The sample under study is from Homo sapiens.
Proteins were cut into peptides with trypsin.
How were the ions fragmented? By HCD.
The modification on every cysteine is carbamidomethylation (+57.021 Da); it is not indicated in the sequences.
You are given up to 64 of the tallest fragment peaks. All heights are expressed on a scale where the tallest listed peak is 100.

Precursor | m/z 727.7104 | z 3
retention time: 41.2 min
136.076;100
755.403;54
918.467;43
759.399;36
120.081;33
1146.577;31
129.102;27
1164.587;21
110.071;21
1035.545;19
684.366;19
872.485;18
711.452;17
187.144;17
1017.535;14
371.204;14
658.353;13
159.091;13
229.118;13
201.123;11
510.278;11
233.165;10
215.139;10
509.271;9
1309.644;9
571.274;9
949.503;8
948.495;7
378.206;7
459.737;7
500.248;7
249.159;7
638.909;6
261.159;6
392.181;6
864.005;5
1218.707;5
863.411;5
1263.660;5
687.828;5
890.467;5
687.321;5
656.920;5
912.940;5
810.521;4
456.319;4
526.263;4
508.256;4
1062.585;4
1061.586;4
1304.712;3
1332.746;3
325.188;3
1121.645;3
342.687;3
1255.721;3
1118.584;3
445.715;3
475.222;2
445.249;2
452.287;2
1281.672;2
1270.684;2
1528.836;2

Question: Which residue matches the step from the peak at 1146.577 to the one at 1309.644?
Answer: gap=163.067; residue=tyrosine (Y); residue mass=163.063

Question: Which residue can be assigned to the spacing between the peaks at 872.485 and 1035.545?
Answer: The difference is 163.060, which corresponds to tyrosine (Y), residue mass 163.063.

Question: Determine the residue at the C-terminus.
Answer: K (lysine).

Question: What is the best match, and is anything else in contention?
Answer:
  RVEDAIAYVEYITSSIHSK | 0.99

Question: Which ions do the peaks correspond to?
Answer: 136.076: Imm-Y, 755.403: b7, 918.467: b8, 759.399: y7, 120.081: b2-NH3^2+, 1146.577: b10, 129.102: y1-H2O, 1164.587: y10, 110.071: Imm-H, 1035.545: y9, 684.366: b6, 872.485: y8, 187.144: internal-IT-CO, 1017.535: b9, 371.204: y3, 658.353: y6, 229.118: internal-VE, 201.123: internal-SI, 215.139: internal-IT, 509.271: b9^2+, 1309.644: b11, 378.206: b7^2+, 459.737: b8^2+, 500.248: b4, 392.181: internal-YVE, 1263.660: y11, 890.467: a8, 342.687: b6^2+, 1118.584: a10

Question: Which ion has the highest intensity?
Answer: The ion at m/z 136.076 is Imm-Y, corresponding to the immonium ion of tyrosine.

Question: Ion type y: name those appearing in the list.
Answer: y3, y6, y7, y8, y9, y10 and y11.

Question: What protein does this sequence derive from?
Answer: DNA polymerase epsilon catalytic subunit A (POLE, Q07864), residues 1879 to 1897.

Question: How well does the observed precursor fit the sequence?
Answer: By calculation the m/z is 727.7111, which means an error of -0.9 ppm.